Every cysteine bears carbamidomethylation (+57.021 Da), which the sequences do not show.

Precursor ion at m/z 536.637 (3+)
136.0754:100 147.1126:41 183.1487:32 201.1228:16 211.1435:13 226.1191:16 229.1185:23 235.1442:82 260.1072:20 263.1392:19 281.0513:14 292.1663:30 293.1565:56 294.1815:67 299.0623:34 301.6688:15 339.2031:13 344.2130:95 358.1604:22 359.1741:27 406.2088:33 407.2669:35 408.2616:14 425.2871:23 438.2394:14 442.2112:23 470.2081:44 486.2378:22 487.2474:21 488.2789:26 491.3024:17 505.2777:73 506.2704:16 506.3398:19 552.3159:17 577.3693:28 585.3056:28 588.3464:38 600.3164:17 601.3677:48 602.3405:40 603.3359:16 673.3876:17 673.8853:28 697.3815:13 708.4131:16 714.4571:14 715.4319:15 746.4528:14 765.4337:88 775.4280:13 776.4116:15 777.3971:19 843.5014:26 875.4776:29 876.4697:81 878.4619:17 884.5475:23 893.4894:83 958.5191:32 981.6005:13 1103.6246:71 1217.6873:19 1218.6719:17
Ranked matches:
1) VYKNPIQGMAVIFK [99%]
Chemical formula: C76H122N18O18S; Bonds covered: 12 of 13; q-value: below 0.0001; Protein: Mitochondrial oxaloacetate transport protein (OAC1, P32332); Taxon: Saccharomyces cerevisiae; Precursor neutral mass: 1606.889 Da
Fragment annotation: 136.0754 imm(Y), 147.1126 y1, 183.1487 internal-PI-CO, 211.1435 internal-PI, 235.1442 a2, 260.1072 internal-GMA, 263.1392 b2, 292.1663 internal-YK, 293.1565 b5-NH3 2+, 294.1815 y2, 301.6688 b5 2+, 339.2031 internal-PIQ, 359.1741 internal-GMAV, 406.2088 internal-YKN, 407.2669 y3, 505.2777 b4, 506.3398 y4, 552.3159 y10 2+, 577.3693 y5, 585.3056 b5-NH3, 602.3405 b5, 673.3876 y12 2+, 708.4131 y6, 765.4337 y7, 876.4697 y8-NH3, 893.4894 y8, 1103.6246 y10, 1217.6873 y11

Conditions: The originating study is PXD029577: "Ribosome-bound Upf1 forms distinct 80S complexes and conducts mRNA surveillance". Organism of origin: Saccharomyces cerevisiae. The sample: method: Orbitrap Fusion Lumos, C-terminal FLAG tag dataset. Digested with trypsin.